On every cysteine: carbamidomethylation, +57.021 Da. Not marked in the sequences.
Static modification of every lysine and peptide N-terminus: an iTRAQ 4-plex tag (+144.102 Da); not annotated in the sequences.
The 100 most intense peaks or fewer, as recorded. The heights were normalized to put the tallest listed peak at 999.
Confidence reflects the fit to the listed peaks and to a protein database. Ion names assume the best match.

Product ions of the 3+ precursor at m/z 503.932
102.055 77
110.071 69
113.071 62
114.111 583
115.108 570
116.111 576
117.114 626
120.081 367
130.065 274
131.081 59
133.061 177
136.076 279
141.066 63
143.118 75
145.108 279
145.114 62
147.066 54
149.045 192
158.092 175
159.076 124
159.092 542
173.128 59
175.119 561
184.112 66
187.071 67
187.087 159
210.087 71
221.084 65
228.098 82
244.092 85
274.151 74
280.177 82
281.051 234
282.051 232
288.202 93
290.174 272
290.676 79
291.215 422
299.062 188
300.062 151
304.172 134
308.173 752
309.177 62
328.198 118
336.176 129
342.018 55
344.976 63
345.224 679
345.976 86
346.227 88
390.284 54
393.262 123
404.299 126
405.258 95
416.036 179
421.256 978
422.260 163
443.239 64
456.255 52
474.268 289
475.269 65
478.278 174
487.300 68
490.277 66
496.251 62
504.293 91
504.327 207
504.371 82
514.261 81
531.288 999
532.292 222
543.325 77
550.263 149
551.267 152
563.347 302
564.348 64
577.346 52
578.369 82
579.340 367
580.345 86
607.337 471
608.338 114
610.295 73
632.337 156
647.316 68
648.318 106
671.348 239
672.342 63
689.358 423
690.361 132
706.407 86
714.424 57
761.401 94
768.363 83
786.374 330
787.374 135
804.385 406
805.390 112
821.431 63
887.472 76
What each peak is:
ion	m/z
Imm-E	102.06
reporter	114.11
reporter	115.11
reporter	116.11
reporter	117.11
internal GT-CO	131.08
Imm-Y	136.08
internal GT-H2O	141.07
tag ion	145.11
y1-NH3	158.09
internal GT	159.08
Imm-W	159.09
y1	175.12
internal GE	187.07
internal GEG	244.09
a1	280.18
y2	288.20
b1	308.17
b1 isotope	309.18
y3-NH3	328.20
y7-H2O++	336.18
y3	345.22
y3 isotope	346.23
a2	393.26
b2	421.26
b2 isotope	422.26
y4-H2O	456.26
y4	474.27
y4 isotope	475.27
y5-NH3	514.26
y5	531.29
y5 isotope	532.29
a3	579.34
a3 isotope	580.35
b3	607.34
b3 isotope	608.34
y6	632.34
y7-H2O	671.35
y7	689.36
y7 isotope	690.36
b4	706.41
y8-H2O	786.37
y8-H2O isotope	787.37
y8	804.39
y8 isotope	805.39
b5	821.43
Candidate peptides:
  YIWVDGTGEGLR	99%
Intensity explained: 66%
Protein match: Glutamine synthetase (Glul, P15105)
Position in protein: 30-41
Protein's organism: Mus musculus
Precursor neutral mass: 1508.774 Da
Order not shown by the fragments: none

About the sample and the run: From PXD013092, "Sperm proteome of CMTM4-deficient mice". The sample material stems from Mus musculus. Pooled sperm proteins reduced with DTT, alkylated with iodoacetamide, trypsin digested overnight, iTRAQ labelled; analysed on a Q Exactive. Conditions of this sample: material: sperm; itraq mix: Cmtm4 knockout and wild type. Proteolysis: trypsin. The measurements were made on Q Exactive.